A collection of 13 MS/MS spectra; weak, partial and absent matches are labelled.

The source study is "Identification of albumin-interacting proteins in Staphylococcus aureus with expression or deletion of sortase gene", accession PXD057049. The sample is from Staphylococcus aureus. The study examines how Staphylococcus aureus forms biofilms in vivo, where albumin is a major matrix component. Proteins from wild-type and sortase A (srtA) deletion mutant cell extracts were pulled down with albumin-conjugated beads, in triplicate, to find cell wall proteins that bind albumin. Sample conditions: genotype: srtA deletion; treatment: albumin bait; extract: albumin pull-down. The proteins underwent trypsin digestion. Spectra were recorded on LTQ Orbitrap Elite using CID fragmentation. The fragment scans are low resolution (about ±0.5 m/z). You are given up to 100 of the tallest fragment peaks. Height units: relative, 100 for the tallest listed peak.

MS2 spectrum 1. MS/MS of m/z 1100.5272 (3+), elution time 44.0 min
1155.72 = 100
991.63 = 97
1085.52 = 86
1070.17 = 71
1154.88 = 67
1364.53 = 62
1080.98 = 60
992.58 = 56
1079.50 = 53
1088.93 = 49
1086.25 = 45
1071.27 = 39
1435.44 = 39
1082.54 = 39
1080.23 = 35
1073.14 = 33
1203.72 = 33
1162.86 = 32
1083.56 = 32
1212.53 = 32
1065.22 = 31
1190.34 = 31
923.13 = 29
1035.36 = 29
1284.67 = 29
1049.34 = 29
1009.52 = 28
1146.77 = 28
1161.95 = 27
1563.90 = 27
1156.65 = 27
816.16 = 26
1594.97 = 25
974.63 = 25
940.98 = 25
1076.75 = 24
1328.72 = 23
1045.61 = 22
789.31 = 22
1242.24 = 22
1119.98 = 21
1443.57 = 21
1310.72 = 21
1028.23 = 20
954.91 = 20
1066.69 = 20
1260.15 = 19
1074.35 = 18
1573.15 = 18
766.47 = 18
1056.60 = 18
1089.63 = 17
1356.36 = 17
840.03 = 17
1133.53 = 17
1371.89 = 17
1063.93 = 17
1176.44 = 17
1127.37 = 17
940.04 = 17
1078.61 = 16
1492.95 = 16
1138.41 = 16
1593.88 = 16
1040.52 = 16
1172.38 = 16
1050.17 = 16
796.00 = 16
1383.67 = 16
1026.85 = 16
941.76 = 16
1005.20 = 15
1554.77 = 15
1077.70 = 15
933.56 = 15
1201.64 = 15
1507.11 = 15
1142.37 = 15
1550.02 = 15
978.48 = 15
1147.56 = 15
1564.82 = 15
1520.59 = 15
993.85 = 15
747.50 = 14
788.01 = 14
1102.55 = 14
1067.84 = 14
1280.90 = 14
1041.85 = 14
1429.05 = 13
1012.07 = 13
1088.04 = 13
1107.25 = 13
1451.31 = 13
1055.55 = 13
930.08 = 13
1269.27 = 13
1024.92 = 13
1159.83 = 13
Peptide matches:
1. VGTRC(+71.04)C(+57.02)TKPESERMPC(+57.02)TEDYLSLILNR [doubtful]
Neutral mass: 3298.560 Da
Matched peaks:
m/z 991.63: y8
m/z 1593.88: y13
m/z 940.98: y15^2
m/z 1049.34: y17^2
m/z 1443.57: y23^2
m/z 1203.72: b10
m/z 1154.88: b19^2
m/z 992.58: y8 M+1

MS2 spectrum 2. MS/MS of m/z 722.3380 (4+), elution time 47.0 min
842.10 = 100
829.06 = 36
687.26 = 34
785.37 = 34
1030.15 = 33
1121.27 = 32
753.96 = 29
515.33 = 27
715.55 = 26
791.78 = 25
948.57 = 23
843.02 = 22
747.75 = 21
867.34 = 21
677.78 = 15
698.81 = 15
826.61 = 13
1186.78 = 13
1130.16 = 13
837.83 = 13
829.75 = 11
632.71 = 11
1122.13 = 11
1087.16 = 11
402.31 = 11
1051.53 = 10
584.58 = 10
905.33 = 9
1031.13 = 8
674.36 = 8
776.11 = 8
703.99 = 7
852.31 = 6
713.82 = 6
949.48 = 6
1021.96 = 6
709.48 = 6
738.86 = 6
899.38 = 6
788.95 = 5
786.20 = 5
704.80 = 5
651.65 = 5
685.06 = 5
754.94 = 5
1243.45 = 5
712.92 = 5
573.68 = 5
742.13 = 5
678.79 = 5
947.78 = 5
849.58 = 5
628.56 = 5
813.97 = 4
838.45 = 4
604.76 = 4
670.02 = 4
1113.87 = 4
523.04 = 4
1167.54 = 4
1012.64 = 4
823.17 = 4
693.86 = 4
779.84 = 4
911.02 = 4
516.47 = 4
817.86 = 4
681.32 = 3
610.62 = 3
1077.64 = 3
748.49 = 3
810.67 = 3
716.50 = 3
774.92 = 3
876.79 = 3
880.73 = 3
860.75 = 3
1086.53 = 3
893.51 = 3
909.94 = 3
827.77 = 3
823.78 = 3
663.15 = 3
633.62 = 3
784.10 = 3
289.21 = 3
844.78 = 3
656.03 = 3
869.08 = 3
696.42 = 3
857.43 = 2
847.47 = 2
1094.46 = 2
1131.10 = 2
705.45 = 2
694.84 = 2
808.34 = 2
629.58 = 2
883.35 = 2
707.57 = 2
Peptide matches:
1. C(+57.02)C(+57.02)TKPESERMPC(+71.04)TEDYLSLILNR [tentative]
Neutral mass: 2885.323 Da
Matched peaks:
m/z 289.21: y2
m/z 402.31: y3
m/z 515.33: y4
m/z 628.56: y5
m/z 715.55: y6
m/z 826.61: b13^2
m/z 1030.15: b16^2
m/z 687.26: b16^3
m/z 1130.16: b18^2
m/z 753.96: b18^3
m/z 1186.78: b19^2
m/z 791.78: b19^3
m/z 829.06: b20^3
m/z 632.71: y15^3 or b15^3
m/z 516.47: y4 M+1
m/z 629.58: y5 M+1
m/z 716.50: y6 M+1

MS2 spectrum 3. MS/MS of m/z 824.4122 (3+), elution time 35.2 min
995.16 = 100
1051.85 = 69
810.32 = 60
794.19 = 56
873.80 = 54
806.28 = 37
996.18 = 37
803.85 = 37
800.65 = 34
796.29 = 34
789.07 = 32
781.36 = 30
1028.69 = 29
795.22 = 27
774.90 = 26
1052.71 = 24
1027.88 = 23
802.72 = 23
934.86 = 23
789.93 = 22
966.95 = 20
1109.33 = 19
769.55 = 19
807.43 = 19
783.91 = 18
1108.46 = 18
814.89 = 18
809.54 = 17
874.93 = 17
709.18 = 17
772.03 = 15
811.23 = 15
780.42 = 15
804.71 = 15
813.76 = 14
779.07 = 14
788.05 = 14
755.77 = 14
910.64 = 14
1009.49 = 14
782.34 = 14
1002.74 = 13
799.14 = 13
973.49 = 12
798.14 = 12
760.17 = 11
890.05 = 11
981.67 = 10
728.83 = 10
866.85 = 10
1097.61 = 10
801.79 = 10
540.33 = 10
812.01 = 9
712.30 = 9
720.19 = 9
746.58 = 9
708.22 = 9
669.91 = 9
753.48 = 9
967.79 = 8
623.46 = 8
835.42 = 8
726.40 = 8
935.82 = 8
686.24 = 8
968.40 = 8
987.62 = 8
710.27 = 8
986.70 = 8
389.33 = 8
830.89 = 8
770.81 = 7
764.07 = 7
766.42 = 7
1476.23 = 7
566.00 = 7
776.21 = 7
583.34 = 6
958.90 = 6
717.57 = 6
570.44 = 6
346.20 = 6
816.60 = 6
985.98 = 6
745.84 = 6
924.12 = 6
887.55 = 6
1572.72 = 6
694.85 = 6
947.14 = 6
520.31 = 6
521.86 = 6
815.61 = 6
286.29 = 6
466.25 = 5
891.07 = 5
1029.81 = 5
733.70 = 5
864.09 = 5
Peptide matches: unassigned
Neutral mass: 2470.215 Da

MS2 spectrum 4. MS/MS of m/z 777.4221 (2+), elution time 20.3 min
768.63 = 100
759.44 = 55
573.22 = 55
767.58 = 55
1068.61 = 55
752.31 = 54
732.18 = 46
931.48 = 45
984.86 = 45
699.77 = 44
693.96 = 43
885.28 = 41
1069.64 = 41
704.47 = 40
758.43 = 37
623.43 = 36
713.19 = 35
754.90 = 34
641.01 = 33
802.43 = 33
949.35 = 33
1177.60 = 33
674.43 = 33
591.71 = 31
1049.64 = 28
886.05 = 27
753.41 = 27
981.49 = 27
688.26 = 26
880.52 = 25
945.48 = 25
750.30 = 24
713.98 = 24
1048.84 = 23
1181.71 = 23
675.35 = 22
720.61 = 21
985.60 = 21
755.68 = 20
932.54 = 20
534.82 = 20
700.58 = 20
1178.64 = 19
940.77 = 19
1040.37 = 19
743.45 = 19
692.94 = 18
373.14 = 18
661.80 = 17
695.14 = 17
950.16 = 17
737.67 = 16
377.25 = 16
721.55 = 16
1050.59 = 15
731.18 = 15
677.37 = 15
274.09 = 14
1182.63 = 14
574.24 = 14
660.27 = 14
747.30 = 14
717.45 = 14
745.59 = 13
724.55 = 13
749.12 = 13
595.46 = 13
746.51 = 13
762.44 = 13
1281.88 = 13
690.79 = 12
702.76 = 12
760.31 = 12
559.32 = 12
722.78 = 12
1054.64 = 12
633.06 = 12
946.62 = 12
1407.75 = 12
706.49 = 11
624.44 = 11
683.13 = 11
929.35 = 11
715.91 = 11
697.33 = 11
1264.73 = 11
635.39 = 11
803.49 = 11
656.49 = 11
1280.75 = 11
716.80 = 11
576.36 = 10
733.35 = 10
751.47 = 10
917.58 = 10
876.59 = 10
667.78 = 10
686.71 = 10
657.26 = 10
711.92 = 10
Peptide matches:
1. LC(+57.02)VLHEKTPVSE(+14.02)K [fairly confident]
Neutral mass: 1552.830 Da
Residues the ladder does not order: L1-C2, P9-V10
Matched peaks:
m/z 377.25: y3
m/z 573.22: y5
m/z 674.43: y6
m/z 802.43: y7
m/z 931.48: y8
m/z 1068.61: y9
m/z 534.82: y9^2
m/z 1181.71: y10
m/z 591.71: y10^2
m/z 1280.75: y11
m/z 641.01: y11^2
m/z 274.09: b2
m/z 373.14: b3
m/z 623.43: b5
m/z 752.31: b6
m/z 880.52: b7
m/z 981.49: b8
m/z 1177.60: b10
m/z 1264.73: b11
m/z 1407.75: b12
m/z 704.47: b12^2
m/z 768.63: precursor-H2O^2
m/z 574.24: y5 M+1
m/z 624.44: b5 M+1
m/z 753.41: b6 M+1
m/z 803.49: y7 M+1
m/z 932.54: y8 M+1
m/z 1069.64: y9 M+1
m/z 1178.64: b10 M+1
m/z 1182.63: y10 M+1

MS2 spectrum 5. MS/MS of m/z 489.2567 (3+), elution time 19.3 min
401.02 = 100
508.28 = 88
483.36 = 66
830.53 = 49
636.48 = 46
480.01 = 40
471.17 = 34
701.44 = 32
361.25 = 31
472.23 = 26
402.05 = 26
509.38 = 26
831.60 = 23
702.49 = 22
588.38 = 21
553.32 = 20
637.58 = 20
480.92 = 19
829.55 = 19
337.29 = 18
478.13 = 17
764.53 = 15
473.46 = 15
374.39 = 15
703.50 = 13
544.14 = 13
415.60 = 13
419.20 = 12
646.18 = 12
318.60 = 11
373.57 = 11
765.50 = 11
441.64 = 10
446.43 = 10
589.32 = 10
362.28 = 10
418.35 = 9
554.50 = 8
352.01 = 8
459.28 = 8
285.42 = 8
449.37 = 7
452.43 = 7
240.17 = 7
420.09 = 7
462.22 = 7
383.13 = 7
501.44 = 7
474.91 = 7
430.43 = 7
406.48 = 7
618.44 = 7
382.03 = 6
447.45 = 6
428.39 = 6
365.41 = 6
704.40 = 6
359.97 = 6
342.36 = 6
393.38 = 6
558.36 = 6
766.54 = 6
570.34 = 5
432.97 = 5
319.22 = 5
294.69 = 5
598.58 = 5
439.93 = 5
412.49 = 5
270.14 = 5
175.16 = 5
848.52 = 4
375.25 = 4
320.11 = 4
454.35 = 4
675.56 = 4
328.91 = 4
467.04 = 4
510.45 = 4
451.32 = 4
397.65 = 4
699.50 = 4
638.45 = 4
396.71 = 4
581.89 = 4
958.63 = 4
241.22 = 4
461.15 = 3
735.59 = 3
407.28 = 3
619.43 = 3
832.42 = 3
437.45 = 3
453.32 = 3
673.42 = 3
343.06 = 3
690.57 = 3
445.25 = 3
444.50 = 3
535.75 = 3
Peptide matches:
1. LRC(+57.02)ASIQ(+0.98)KFGER [confident]
Neutral mass: 1464.748 Da
Residues the ladder does not order: L1-S5
Matched peaks:
m/z 175.16: y1
m/z 361.25: y3
m/z 508.28: y4
m/z 636.48: y5
m/z 588.38: b5
m/z 701.44: b6
m/z 830.53: b7
m/z 958.63: b8
m/z 480.01: b8^2
m/z 553.32: b9^2
m/z 581.89: b10^2
m/z 618.44: y5-H2O
m/z 374.39: y6-H2O^2
m/z 570.34: b5-H2O
m/z 362.28: y3 M+1
m/z 509.38: y4 M+1
m/z 589.32: b5 M+1
m/z 637.58: y5 M+1
m/z 831.60: b7 M+1

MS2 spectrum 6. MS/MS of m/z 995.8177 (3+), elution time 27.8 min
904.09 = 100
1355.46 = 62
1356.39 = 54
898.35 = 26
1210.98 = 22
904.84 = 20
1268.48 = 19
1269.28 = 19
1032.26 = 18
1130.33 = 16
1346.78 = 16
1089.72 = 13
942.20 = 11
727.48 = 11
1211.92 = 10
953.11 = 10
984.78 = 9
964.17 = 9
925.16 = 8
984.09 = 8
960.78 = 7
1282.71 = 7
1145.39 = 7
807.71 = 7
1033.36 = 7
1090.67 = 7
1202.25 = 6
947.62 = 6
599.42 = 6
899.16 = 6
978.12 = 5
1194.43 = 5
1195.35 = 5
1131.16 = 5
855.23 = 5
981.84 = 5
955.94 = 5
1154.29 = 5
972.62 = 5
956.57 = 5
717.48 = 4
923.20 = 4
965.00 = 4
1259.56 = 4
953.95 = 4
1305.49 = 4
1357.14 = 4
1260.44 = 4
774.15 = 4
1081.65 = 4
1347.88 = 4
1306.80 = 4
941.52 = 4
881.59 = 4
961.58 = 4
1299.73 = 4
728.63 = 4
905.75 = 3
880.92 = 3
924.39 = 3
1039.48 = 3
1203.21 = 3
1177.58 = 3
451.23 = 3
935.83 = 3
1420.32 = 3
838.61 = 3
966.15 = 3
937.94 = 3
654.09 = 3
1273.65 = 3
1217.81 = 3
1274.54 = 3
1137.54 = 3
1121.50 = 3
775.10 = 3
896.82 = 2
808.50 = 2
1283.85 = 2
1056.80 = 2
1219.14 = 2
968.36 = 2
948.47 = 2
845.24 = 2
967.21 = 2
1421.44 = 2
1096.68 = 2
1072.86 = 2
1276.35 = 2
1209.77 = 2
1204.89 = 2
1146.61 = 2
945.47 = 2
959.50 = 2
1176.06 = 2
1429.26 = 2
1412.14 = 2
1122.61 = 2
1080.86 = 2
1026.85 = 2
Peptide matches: not identified
Neutral mass: 2984.431 Da

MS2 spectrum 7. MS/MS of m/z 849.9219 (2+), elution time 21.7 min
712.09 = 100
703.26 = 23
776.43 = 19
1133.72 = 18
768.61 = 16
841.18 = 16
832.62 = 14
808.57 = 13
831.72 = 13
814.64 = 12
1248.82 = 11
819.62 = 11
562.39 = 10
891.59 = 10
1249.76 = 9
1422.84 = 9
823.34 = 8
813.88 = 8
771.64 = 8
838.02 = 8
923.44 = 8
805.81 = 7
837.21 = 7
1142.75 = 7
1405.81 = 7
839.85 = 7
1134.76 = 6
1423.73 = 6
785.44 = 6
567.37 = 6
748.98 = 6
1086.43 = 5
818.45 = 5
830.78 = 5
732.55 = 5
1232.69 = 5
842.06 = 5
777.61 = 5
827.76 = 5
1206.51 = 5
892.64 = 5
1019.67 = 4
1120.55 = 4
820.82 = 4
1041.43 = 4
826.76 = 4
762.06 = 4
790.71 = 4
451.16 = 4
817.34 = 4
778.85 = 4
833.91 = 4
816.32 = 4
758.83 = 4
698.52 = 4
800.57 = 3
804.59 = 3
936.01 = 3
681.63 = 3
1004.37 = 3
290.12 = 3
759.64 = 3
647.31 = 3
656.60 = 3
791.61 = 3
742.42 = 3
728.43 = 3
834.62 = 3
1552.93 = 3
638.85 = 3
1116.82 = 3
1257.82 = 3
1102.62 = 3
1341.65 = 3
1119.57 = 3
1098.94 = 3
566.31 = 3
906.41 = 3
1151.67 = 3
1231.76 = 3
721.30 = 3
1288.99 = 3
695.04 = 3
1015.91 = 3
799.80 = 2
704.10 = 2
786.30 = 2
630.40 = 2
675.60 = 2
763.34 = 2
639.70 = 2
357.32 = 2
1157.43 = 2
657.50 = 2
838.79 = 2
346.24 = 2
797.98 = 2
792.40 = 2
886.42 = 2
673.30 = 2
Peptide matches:
1. YIC(+71.04)DNQDTISSKLK [leaning]
Neutral mass: 1697.829 Da
Matched peaks:
m/z 562.39: y5
m/z 675.60: y6
m/z 776.43: y7
m/z 891.59: y8
m/z 1019.67: y9
m/z 1133.72: y10
m/z 1248.82: y11
m/z 1422.84: y12
m/z 712.09: y12^2
m/z 768.61: y13^2
m/z 451.16: b3
m/z 566.31: b4
m/z 808.57: b6
m/z 923.44: b7
m/z 1552.93: b13
m/z 1231.76: y11-NH3
m/z 1405.81: y12-NH3
m/z 906.41: b7-NH3
m/z 1119.57: b9-H2O
m/z 1120.55: b9-NH3
m/z 1206.51: b10-H2O
m/z 841.18: precursor-H2O^2
m/z 777.61: y7 M+1
m/z 892.64: y8 M+1
m/z 1134.76: y10 M+1
m/z 1249.76: y11 M+1
m/z 1423.73: y12 M+1

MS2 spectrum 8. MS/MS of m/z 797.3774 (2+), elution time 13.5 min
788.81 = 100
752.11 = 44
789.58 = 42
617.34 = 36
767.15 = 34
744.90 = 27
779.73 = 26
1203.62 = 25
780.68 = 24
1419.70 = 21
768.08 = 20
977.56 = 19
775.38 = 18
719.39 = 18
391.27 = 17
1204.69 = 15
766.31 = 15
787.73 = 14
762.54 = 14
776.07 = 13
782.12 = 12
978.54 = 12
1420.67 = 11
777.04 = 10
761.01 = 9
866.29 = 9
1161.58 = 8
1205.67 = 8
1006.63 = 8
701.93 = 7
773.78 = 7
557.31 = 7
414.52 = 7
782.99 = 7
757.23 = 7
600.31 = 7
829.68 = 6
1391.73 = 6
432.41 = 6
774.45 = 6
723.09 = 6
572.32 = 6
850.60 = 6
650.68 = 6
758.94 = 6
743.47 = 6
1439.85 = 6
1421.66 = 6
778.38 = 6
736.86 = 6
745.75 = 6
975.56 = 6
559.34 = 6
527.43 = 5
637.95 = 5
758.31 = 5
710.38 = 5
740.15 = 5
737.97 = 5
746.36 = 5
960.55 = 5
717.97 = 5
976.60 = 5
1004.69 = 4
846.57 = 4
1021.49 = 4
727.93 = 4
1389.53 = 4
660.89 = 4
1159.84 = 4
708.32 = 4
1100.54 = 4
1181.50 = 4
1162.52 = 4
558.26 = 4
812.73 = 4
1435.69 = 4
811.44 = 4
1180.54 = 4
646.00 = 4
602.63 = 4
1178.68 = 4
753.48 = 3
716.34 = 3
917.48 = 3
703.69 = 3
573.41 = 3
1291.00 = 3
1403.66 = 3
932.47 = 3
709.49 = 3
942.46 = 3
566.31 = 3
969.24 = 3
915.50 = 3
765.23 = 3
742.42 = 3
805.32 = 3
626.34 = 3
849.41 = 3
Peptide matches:
1. VGTRC(+71.04)C(+57.02)TKPESER [fairly confident]
Neutral mass: 1592.740 Da
Residues the ladder does not order: V1-G2, T3-R4, C5-C6, P9-E10, S11-E12
Matched peaks:
m/z 391.27: y3
m/z 617.34: y5
m/z 846.57: y7
m/z 1180.54: y9
m/z 719.39: y11^2
m/z 849.41: b7
m/z 977.56: b8
m/z 1203.62: b10
m/z 1419.70: b12
m/z 600.31: y5-NH3
m/z 960.55: b8-NH3
m/z 1391.73: a12
m/z 788.81: precursor-H2O^2
m/z 978.54: b8 M+1
m/z 1204.69: b10 M+1

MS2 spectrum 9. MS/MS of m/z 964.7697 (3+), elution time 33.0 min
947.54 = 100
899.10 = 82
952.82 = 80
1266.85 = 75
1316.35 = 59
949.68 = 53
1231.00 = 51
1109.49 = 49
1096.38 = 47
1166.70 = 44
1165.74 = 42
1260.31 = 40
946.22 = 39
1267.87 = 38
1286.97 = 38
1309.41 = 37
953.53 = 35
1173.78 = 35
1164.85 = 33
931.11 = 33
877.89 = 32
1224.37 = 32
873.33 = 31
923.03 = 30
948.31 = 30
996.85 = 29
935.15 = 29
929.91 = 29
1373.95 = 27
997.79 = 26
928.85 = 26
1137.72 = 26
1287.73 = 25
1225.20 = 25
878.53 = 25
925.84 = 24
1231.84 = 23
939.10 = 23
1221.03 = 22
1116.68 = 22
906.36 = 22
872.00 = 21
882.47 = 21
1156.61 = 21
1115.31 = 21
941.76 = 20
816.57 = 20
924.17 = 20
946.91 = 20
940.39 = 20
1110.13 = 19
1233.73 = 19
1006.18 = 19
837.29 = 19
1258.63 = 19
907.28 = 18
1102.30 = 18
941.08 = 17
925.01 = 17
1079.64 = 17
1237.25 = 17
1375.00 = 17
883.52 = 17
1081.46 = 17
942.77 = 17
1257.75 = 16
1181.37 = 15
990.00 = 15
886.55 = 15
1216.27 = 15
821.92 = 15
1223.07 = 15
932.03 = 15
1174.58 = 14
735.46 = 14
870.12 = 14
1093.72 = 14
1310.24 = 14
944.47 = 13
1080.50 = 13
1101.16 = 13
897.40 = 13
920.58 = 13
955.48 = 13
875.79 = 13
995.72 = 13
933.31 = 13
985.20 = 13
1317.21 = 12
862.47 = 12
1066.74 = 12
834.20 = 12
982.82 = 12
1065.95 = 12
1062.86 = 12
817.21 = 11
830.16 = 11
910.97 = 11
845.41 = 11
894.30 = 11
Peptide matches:
1. TC(+57.02)VAD(+14.02)ESHAGC(+57.02)EKSLHTLFGDE(+14.02)LC(+57.02)K [doubtful]
2. TC(+57.02)VADE(+14.02)SHAGC(+57.02)EKSLHTLFGDE(+14.02)LC(+57.02)K [doubtful]
3. TC(+57.02)VAD(+14.02)ESHAGC(+57.02)EKSLHTLFGD(+14.02)ELC(+57.02)K [doubtful]
4. TC(+57.02)VADE(+14.02)SHAGC(+57.02)EKSLHTLFGD(+14.02)ELC(+57.02)K [doubtful]
The peaks do not settle the modification site.
Neutral mass: 2891.287 Da
Matched peaks (best match):
m/z 735.46: y6
m/z 882.47: y7
m/z 1096.38: y9
m/z 1233.73: y10
m/z 990.00: y17^2
m/z 1102.30: y19^2
m/z 1166.70: y20^2
m/z 1231.00: y21^2
m/z 1266.85: y22^2
m/z 1316.35: y23^2
m/z 877.89: y23^3
m/z 899.10: b16^2
m/z 949.68: b17^2
m/z 1006.18: b18^2
m/z 1165.74: b21^2
m/z 1237.25: b22^2

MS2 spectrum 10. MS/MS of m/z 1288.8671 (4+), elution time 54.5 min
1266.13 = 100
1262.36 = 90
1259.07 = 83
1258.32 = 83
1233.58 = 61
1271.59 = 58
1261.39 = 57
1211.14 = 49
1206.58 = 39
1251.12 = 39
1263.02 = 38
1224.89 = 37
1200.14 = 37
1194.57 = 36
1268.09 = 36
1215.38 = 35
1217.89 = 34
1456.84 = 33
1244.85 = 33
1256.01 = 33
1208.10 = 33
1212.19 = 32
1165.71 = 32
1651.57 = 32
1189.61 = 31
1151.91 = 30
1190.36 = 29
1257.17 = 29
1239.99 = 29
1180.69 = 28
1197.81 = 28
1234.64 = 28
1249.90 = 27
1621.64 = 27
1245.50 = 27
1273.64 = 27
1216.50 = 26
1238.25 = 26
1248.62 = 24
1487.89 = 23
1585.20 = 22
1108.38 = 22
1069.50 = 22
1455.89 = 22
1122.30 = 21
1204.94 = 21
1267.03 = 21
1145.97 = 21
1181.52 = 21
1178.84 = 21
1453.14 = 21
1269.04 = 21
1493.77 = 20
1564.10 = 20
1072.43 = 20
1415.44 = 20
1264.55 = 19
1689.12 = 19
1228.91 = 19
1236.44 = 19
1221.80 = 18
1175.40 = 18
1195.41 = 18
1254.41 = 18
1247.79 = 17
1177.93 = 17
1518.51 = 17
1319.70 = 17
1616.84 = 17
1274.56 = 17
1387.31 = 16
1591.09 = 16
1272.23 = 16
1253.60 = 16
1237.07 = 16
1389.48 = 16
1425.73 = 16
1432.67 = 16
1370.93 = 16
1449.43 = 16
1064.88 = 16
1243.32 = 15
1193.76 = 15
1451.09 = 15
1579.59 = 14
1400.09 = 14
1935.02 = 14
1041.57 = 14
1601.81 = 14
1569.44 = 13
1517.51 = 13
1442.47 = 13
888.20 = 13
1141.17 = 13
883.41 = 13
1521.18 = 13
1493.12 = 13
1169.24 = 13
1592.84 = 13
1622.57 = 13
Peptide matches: no reliable match
Neutral mass: 5151.439 Da

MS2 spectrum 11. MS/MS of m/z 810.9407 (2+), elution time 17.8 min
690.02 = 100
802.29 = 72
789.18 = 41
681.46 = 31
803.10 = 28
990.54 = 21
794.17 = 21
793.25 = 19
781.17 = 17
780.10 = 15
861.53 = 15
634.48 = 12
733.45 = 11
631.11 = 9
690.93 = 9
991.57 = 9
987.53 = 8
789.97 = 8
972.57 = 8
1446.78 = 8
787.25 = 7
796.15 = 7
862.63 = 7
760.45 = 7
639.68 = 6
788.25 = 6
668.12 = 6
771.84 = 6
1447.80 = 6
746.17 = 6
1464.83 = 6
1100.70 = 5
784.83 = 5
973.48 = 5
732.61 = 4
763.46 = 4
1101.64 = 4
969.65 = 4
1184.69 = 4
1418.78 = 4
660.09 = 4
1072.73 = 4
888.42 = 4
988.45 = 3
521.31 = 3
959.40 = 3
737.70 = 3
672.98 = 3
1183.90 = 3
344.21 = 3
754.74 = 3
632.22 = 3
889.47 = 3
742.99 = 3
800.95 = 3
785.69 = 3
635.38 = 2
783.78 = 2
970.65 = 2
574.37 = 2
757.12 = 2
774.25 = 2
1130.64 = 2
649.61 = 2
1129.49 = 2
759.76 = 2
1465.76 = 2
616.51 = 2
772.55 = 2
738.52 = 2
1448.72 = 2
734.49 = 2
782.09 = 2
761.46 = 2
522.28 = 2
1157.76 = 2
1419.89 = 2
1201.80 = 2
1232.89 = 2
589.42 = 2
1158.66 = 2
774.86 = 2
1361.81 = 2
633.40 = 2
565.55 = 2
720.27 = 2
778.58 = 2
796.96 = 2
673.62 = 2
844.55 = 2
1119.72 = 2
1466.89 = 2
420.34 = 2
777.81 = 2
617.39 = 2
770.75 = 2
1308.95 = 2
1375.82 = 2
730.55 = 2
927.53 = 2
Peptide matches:
1. IETM(+15.99)RE(+14.02)KVLASSAR [tentative]
2. IETM(+15.99)R(+14.02)EKVLASSAR [doubtful]
3. IETM(+15.99)REK(+14.02)VLASSAR [doubtful]
The peaks do not settle the modification site.
Neutral mass: 1619.867 Da
Matched peaks (best match):
m/z 690.02: y12^2
m/z 344.21: b3
m/z 1446.78: b13
m/z 1184.69: b10-NH3
m/z 1418.78: a13
m/z 802.29: precursor-H2O^2
m/z 1447.80: b13 M+1

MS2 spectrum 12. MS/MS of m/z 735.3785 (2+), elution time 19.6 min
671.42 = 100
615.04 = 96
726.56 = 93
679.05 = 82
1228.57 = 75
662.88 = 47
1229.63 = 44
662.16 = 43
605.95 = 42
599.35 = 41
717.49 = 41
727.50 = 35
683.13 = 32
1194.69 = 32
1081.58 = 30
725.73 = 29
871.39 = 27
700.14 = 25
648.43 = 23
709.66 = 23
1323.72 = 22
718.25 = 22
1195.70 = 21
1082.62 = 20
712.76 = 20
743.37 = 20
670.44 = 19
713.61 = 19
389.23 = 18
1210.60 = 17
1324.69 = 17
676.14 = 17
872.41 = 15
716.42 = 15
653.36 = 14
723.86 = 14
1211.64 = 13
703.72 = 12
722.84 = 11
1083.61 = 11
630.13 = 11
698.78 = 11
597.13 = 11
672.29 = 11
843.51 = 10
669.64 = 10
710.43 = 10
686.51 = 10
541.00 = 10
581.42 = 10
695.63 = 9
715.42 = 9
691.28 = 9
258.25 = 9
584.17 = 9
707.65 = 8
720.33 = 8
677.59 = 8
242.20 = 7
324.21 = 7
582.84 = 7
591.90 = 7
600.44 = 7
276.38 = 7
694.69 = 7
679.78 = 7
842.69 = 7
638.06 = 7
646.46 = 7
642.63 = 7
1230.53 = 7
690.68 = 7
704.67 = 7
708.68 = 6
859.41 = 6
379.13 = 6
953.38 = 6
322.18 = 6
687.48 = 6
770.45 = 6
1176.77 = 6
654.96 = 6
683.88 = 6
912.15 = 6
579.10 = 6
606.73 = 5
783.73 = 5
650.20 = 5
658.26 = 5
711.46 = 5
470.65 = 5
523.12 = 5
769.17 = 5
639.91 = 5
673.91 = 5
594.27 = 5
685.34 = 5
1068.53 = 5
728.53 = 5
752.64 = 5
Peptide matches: not identified
Neutral mass: 1468.742 Da

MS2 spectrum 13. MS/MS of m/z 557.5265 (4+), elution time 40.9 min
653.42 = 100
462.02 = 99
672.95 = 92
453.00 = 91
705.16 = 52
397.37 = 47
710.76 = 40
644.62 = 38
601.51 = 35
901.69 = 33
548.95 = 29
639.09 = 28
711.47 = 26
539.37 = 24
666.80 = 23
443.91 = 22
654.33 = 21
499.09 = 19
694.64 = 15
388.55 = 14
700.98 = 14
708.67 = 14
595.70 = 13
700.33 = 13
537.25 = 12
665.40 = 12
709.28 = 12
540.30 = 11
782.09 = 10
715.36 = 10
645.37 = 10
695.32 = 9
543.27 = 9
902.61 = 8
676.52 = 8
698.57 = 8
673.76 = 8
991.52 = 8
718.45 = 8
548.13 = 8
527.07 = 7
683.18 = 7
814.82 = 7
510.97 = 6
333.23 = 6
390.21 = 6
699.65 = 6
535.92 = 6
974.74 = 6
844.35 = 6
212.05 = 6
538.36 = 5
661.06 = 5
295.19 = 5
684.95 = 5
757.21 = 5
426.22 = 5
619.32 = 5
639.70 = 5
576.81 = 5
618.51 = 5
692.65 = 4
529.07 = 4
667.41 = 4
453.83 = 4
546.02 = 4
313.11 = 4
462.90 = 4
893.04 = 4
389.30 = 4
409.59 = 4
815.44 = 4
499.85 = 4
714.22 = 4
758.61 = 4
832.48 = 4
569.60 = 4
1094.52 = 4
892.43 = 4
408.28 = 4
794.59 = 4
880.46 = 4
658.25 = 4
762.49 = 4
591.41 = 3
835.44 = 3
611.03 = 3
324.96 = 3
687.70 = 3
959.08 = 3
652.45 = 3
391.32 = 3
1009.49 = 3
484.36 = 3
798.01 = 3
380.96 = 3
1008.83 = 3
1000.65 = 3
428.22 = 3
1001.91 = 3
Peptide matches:
1. MHKGAEQMLGM(+15.99)FANTLVYR(+14.02) [tentative]
2. MHKGAEQM(+15.99)LGMFANTLVYR(+14.02) [doubtful]
The peaks do not settle the modification site.
Neutral mass: 2226.077 Da
Matched peaks (best match):
m/z 665.40: y5
m/z 601.51: y10^2
m/z 397.37: b3
m/z 782.09: b14^2